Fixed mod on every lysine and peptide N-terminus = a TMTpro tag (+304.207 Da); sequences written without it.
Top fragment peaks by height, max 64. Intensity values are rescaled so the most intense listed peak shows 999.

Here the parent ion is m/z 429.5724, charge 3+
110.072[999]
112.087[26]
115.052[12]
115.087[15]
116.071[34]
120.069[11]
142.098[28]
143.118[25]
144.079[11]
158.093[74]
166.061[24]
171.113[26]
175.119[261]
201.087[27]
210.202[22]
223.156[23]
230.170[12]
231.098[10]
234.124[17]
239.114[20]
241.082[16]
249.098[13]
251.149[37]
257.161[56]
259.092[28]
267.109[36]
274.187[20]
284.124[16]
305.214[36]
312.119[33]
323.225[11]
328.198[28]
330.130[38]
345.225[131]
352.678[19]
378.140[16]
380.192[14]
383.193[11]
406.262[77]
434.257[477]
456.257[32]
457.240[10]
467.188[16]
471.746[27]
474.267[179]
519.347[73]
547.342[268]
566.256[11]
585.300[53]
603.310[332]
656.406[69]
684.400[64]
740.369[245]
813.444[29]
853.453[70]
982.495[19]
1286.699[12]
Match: ELHEEAVR
Reliability: almost certain, 99%
PTMs: only the fixed ones
Precursor mass error: +0.2 ppm
Share of listed intensity explained: 93%
Bonds covered: 7 of 7
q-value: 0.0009
Protein's organism: Homo sapiens
Annotation:
110.072[999] imm. H
112.087[26] imm. R-17
115.052[12] unassigned
115.087[15] unassigned
116.071[34] unassigned
120.069[11] unassigned
142.098[28] unassigned
143.118[25] internal-AV-28
144.079[11] unassigned
158.093[74] y1-17
166.061[24] unassigned
171.113[26] internal-AV
175.119[261] y1
201.087[27] internal-EA
210.202[22] unassigned
223.156[23] internal-LH-28
230.170[12] unassigned
231.098[10] internal-EE-28
234.124[17] unassigned
239.114[20] internal-HE-28
241.082[16] internal-EE-18
249.098[13] internal-HE-18
251.149[37] internal-LH
257.161[56] y2-17
259.092[28] internal-EE
267.109[36] internal-HE
274.187[20] y2
284.124[16] unassigned
305.214[36] tag ion
312.119[33] internal-EEA-18
323.225[11] unassigned
328.198[28] y3-17
330.130[38] internal-EEA
345.225[131] y3
352.678[19] unassigned
378.140[16] unassigned
380.192[14] internal-LHE
383.193[11] unassigned
406.262[77] a1
434.257[477] b1
456.257[32] y4-18
457.240[10] y4-17
467.188[16] internal-HEEA
471.746[27] b5^2
474.267[179] y4
519.347[73] a2
547.342[268] b2
566.256[11] unassigned
585.300[53] y5-18
603.310[332] y5
656.406[69] a3
684.400[64] b3
740.369[245] y6
813.444[29] b4
853.453[70] y7
982.495[19] unassigned
1286.699[12] parent

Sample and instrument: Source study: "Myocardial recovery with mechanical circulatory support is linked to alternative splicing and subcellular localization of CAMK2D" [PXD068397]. The sample under study is from Homo sapiens. Cleaved with trypsin. Source instrument: Q Exactive HF-X. Processing: isotope clusters collapsed and converted to charge 1; other peaks left as measured.